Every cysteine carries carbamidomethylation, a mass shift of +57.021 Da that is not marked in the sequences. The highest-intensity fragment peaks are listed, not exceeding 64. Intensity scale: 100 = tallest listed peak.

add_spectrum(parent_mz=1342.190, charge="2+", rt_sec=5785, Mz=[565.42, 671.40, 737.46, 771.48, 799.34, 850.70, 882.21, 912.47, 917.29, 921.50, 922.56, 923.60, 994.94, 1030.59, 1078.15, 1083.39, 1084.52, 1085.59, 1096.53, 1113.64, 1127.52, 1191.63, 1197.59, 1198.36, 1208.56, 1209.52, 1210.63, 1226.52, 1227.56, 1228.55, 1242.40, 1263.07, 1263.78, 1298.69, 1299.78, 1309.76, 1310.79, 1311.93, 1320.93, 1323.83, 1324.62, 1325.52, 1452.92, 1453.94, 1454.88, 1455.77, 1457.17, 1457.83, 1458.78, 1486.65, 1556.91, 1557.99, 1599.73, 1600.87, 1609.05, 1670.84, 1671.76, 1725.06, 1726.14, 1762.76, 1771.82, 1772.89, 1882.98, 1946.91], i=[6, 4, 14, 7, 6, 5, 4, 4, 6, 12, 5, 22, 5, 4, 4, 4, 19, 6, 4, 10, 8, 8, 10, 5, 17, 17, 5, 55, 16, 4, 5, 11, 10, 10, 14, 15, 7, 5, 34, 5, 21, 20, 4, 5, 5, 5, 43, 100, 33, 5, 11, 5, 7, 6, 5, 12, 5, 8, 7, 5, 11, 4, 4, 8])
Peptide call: IPVTDEEQTNVPYIYAIGDILEGK(+6.02) (90%)
Formula: C115[13C]6H189N27O41
Calculated mass: 2682.3736 Da
Backbone bonds with an ion: 9 of 23
From protein: Thioredoxin reductase 1, cytoplasmic (Txnrd1, Q9JMH6)
Position in protein: 430-453
Precursor neutral mass: 2682.365 Da
Fragment annotation:
y5	565.42
y7	737.46
b8	912.47
y9	921.50
y9 M+1	922.56
y10	1084.52
y10 M+1	1085.59
b10	1127.52
y11	1197.59
b11-H2O	1208.56
b11-NH3	1209.52
b11-NH3 M+1	1210.63
b11	1226.52
b11 M+1	1227.56
y13	1457.83
y13 M+1	1458.78
b13	1486.65
y14	1556.91
y14 M+1	1557.99
b14	1599.73
b14 M+1	1600.87
y15	1670.84
y15 M+1	1671.76
b15	1762.76
y16	1771.82
y16 M+1	1772.89
y17-NH3	1882.98
b17	1946.91

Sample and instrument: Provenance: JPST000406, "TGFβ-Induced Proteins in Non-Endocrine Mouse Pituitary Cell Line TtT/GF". Sample organism: Mus musculus. Recorded for this sample: strain: TtT/GF; material: cultured cells; silac mix: vehicle (light) and TGFβ (heavy); fraction: fraction 1. The protease used was trypsin. The experiment used LTQ Orbitrap as its mass spectrometer. Fragments were measured at unit resolution, so match them within 0.5 m/z.